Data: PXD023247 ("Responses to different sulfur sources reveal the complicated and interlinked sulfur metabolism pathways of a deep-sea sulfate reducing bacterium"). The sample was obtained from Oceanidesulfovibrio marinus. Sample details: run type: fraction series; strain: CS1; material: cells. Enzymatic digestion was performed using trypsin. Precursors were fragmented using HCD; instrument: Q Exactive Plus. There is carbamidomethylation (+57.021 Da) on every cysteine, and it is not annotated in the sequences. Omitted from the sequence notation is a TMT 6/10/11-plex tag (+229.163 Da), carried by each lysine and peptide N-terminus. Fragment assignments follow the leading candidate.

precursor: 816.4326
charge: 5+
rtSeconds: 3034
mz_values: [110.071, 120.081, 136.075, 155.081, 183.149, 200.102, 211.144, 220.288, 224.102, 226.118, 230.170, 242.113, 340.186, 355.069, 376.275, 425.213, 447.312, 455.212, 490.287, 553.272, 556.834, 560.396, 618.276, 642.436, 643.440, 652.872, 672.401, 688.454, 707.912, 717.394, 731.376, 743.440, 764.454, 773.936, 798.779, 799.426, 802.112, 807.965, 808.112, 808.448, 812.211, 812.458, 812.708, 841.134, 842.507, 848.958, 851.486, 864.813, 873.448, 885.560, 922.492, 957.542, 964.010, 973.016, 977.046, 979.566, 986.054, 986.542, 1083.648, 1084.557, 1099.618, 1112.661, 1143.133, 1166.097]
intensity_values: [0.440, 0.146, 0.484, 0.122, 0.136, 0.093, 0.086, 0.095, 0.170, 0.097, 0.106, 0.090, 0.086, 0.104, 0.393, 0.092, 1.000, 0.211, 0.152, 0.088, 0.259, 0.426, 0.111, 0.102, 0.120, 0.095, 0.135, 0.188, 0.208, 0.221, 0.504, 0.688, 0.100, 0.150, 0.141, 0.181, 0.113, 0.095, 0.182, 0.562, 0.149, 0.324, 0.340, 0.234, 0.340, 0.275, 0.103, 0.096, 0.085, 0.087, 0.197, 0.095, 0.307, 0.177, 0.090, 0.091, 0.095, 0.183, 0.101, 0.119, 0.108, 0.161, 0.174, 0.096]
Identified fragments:
ion	m/z
y_1	376.275
y_2	447.312
y_3	560.396
y_4	688.454
y_9	1112.661
y_9^2+	556.834
b_6	873.448
b_7	986.542
b_12^2+	799.426
b_13^2+	848.958
b_14^2+	922.492
b_15^2+	973.016
b_15-H2O^2+	964.010
b_18-H2O^2+	1084.557
b_19-H2O^2+	1166.097
int. GAA	200.102
int. PGS-H2O	224.102
int. PGA	226.118
int. PGS	242.113
int. PIE	340.186
int. PGAAQ	425.213
int. PIED	455.212
int. PGAAQQ	553.272
int. PIEDY	618.276
imm. H	110.071
imm. F	120.081
imm. Y	136.075
cleaved tag	230.170
Proposed sequence: VAETENIPIHTYVFTPGSYPIEDYPGAAQQIAK
Confidence: highly likely, 90%
Matched intensity: 49% | Bond coverage: 11 of 32 | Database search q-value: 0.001 | Protein: Acetyl-coenzyme A carboxylase carboxyl transferase subunits beta/alpha (DQK91_13290, A0A6P1ZHS4) | Position in protein: 169-201 | Species: Oceanidesulfovibrio marinus | Precursor neutral mass: 4077.127 Da